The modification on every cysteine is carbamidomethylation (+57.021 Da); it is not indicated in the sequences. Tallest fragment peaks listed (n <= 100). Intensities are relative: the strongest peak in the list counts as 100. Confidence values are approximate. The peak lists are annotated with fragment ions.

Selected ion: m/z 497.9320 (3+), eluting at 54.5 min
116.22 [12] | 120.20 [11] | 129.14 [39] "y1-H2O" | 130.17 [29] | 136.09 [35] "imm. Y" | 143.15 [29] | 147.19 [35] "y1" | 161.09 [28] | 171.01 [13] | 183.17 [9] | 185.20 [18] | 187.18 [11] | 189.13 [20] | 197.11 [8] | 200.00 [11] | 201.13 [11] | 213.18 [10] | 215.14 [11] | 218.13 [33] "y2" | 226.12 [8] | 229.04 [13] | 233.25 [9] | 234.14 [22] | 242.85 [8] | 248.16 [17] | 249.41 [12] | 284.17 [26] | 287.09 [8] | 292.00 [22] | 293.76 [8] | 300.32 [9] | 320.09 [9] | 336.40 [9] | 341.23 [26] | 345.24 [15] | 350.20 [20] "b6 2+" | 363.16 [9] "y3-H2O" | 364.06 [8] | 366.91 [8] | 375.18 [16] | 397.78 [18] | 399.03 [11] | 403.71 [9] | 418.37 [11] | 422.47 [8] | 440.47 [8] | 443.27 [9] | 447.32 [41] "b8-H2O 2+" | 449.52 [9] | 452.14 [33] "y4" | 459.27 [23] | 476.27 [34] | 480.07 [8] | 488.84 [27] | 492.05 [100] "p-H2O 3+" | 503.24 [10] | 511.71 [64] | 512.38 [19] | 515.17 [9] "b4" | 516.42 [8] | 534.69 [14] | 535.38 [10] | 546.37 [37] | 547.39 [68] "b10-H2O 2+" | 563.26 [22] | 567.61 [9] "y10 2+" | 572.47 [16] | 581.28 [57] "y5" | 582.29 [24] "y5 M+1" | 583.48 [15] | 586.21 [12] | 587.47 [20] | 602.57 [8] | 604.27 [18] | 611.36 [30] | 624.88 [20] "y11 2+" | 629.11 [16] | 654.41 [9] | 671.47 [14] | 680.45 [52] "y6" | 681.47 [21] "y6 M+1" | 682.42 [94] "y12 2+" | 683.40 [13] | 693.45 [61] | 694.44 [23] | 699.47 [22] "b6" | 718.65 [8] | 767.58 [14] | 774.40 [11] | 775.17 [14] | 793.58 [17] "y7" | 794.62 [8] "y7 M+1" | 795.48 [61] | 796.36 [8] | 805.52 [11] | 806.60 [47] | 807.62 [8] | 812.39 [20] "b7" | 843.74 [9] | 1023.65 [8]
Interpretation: QDDRIALVEAYAK (confidence 99%)
Molecular formula: C65H106N18O22 | Calculated mass: 1490.7729 Da | Precursor mass error: +0.8 ppm | Backbone bonds with an ion: 10 of 12

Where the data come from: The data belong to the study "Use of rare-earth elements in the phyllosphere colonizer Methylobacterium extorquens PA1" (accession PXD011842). This sample is of Methylorubrum extorquens PA1 origin. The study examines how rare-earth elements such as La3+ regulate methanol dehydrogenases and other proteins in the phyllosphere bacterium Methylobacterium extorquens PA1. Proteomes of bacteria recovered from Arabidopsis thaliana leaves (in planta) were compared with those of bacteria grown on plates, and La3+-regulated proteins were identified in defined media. Sample details: strain: PA1; material: bacterial cells. The proteins were cleaved with trypsin. Fragment spectra were generated by HCD and measured on Orbitrap Fusion. Fragments were measured at unit resolution, so match them within 0.5 m/z.